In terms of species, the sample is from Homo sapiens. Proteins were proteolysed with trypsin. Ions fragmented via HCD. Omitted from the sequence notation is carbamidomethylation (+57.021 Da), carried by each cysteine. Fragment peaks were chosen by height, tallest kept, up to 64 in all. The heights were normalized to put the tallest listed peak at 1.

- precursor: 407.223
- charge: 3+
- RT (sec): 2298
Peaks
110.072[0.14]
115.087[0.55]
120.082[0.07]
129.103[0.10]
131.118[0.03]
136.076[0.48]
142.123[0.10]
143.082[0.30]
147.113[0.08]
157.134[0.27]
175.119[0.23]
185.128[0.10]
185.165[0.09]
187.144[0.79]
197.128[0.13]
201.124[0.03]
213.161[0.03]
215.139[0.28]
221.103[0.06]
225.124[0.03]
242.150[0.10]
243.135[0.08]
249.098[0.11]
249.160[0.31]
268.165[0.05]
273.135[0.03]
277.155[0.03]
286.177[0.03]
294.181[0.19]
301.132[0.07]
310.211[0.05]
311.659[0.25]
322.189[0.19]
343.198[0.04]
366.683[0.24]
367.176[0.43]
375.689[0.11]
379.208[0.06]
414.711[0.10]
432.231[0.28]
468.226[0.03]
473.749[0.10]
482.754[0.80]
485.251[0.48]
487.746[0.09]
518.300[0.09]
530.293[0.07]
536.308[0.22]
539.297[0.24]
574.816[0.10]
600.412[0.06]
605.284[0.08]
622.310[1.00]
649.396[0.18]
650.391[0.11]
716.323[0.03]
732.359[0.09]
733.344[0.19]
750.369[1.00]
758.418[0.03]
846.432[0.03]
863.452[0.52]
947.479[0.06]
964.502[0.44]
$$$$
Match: AAITLQHYFR (99%)
PTMs: none
Molecular formula: C57H86N16O14
Calculated monoisotopic mass: 1218.6509 Da
Bonds covered: 9 of 9
Protein: Abnormal spindle-like microcephaly-associated protein (ASPM, Q8IZT6)
Protein positions: 2862-2871
Observed mass: 1218.647 Da
Order not shown by the fragments: none
Fragment matches: y1 = 175.119, y2 = 322.189, y3 = 485.251, y4 = 622.310, y4(2+) = 311.659, y5 = 750.369, y5(2+) = 375.689, y6 = 863.452, y6(2+) = 432.231, y7 = 964.502, y7(2+) = 482.754, y8(2+) = 539.297, y9(2+) = 574.816, b2 = 143.082, y3-17 = 468.226, y4-17 = 605.284, y5-17 = 733.344, y5-17(2+) = 367.176, y6-17 = 846.432, y7-17 = 947.479, y7-18(2+) = 473.749, y8-18(2+) = 530.293, a2 = 115.087, int AI-28 = 157.134, int AI = 185.128, int IT-28 = 187.144, int IT-18 = 197.128, int IT = 215.139, int LQ = 242.150, int AIT-18 = 268.165, int HY-28 = 273.135, int AIT = 286.177, int HY = 301.132, int TLQ = 343.198, int LQH = 379.208, imm. H = 110.072, imm. F = 120.082, imm. Y = 136.076